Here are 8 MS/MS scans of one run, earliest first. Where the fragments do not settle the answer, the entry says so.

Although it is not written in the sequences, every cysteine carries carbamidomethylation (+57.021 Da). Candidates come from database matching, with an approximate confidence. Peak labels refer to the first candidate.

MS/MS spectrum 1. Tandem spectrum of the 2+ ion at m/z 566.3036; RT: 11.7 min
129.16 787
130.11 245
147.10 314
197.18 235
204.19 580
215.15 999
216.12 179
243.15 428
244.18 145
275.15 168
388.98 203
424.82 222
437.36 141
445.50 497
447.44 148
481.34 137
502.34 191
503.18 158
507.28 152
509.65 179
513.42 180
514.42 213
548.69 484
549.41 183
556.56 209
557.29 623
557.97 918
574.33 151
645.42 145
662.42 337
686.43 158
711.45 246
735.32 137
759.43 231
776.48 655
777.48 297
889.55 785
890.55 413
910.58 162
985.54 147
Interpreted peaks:
129.16 → y1-H2O
147.10 → y1
204.19 → y2
215.15 → a2
243.15 → b2
388.98 → y7++
445.50 → y8++
447.44 → y4
557.29 → p-H2O++
645.42 → y6-NH3
662.42 → y6
759.43 → y7-NH3
776.48 → y7
777.48 → y7 isotope
889.55 → y8
890.55 → y8 isotope
910.58 → b8-H2O
985.54 → b9
Best hit: EILNNTKDGK
Est. probability: 0.98
Chemical formula: C47H82N14O18
Intensity explained: 61%
Protein match: ADF-H domain-containing protein (A0A913XP02)
Precursor neutral mass: 1130.593 Da

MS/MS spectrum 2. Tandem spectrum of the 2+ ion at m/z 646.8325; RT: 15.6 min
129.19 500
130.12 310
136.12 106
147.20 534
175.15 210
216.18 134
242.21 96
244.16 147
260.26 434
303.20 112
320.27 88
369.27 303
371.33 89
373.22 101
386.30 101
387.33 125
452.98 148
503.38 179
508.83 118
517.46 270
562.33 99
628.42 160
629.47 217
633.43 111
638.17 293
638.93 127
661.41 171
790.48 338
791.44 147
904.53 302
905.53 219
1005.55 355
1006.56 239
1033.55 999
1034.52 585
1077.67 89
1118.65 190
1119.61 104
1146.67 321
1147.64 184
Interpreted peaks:
129.19 → y1-H2O
147.20 → y1
242.21 → y2-H2O
260.26 → y2
303.20 → b2-NH3
320.27 → b2
371.33 → y3-H2O
452.98 → b7++
503.38 → y4
517.46 → b8++
562.33 → b4
633.43 → a5
638.17 → p-H2O++
661.41 → b5
790.48 → b6
791.44 → b6 isotope
904.53 → b7
905.53 → b7 isotope
1033.55 → b8
1034.52 → b8 isotope
1118.65 → a9
1146.67 → b9
1147.64 → b9 isotope
Best hit: YRQNVENELK
Est. probability: 0.95
Chemical formula: C55H89N17O19
Intensity explained: 69%
Protein match: 14-3-3 domain-containing protein (A0A913XGI1)
Precursor neutral mass: 1291.650 Da

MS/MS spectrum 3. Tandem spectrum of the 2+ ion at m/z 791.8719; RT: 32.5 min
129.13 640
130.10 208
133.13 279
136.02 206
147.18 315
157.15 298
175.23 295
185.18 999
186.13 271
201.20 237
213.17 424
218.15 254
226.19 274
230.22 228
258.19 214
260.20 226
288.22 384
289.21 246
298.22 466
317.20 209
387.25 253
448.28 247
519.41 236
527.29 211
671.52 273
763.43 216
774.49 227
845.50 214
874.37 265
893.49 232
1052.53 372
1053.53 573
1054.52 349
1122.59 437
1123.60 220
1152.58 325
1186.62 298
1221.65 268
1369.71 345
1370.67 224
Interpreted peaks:
157.15 → a2 or y1-H2O
175.23 → y1
185.18 → b2
298.22 → b3
387.25 → y3
1186.62 → y10
Best hit: SPIVCTSCGM(+15.99)SIVR
Est. probability: 0.45
Precursor neutral mass: 1581.729 Da

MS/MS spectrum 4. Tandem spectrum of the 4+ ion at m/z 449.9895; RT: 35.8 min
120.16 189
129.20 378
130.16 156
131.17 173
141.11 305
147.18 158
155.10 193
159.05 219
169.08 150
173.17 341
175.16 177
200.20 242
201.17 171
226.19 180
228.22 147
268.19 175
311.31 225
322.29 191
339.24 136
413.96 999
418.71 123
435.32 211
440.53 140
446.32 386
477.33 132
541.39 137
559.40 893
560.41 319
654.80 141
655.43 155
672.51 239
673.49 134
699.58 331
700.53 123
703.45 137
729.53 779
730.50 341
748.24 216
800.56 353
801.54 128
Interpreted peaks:
129.20 → y1-H2O
131.17 → a2
141.11 → b2-H2O
147.18 → y1
159.05 → b2
413.96 → b9-H2O++
477.33 → y8++
654.80 → y11++
703.45 → y6
748.24 → y13++
Best hit: GTGSGELEIHLAEIKDK
Est. probability: 0.90
Chemical formula: C77H129N21O28
Intensity explained: 28%
Protein match: Uncharacterized protein (A0A913XQA7)
Precursor neutral mass: 1795.929 Da

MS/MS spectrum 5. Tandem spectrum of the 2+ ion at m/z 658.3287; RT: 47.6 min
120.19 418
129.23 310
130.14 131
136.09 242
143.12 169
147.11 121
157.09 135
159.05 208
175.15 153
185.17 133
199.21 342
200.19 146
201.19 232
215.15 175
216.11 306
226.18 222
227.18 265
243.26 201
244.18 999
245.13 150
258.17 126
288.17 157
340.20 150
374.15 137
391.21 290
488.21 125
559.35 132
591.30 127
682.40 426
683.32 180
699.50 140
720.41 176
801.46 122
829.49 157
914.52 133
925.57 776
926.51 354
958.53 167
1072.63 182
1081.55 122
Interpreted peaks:
120.19 → imm. F
129.23 → y1-H2O
147.11 → y1
216.11 → a2
226.18 → b2-H2O or y2-H2O
227.18 → b2-NH3 or y2-NH3
244.18 → y2 or b2
374.15 → b3-NH3
391.21 → b3
488.21 → b4
682.40 → y6-NH3
683.32 → y6-NH3 isotope
699.50 → y6
925.57 → y8
926.51 → y8 isotope
1072.63 → y9
Best hit: NEFPELLNDPK
Est. probability: 0.90
Chemical formula: C59H90N14O20
Intensity explained: 57%
Protein match: Arginine kinase (A0A913WVJ4)
Precursor neutral mass: 1314.643 Da

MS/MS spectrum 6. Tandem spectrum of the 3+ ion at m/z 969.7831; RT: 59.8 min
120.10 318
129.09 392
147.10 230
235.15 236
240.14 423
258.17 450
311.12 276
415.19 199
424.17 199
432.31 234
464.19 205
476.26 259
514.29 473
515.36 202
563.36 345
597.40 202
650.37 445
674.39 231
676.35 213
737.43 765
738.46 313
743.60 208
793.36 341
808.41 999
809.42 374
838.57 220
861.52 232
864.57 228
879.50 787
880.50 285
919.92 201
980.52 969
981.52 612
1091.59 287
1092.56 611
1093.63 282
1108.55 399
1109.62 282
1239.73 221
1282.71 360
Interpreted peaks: no assignments
Best hit: no confident match
Precursor neutral mass: 2906.327 Da

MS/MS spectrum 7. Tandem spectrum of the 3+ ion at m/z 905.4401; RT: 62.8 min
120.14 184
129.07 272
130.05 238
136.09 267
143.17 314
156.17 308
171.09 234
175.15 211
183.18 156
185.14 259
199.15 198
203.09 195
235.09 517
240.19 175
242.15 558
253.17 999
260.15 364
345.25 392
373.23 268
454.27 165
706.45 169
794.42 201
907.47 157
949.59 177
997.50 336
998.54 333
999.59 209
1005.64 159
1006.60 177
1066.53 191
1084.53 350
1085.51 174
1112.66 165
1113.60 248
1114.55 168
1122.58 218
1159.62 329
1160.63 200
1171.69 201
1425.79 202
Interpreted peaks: no assignments
Best hit: unidentified
Precursor neutral mass: 2713.298 Da

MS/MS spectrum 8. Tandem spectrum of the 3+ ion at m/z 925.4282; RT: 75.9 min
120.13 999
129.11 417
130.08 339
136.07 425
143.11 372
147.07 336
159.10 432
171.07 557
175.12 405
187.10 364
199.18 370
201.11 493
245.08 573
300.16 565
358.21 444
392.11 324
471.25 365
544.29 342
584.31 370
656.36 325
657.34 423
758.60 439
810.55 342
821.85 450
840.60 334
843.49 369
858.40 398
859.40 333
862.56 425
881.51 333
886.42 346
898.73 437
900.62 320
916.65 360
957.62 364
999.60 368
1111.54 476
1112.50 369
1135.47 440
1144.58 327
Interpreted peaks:
129.11 → y1-H2O
147.07 → y1
657.34 → b12++
1144.58 → b21++
Best hit: DQESTVDSHVSQVAEESSNEEAIRK
Est. probability: 0.25
Precursor neutral mass: 2773.263 Da

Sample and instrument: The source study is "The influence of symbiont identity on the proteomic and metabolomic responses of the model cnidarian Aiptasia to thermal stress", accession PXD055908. organism=Exaiptasia diaphana. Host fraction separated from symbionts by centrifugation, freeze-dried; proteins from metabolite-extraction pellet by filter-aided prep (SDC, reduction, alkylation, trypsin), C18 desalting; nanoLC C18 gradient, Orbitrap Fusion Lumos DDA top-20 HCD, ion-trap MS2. Recorded for this sample: material: host tissue fraction (symbionts removed). Protease for the digest: trypsin. Mass spectrometer: Orbitrap Fusion Lumos. Fragmentation method: HCD. The fragment scans are low resolution (about ±0.5 m/z).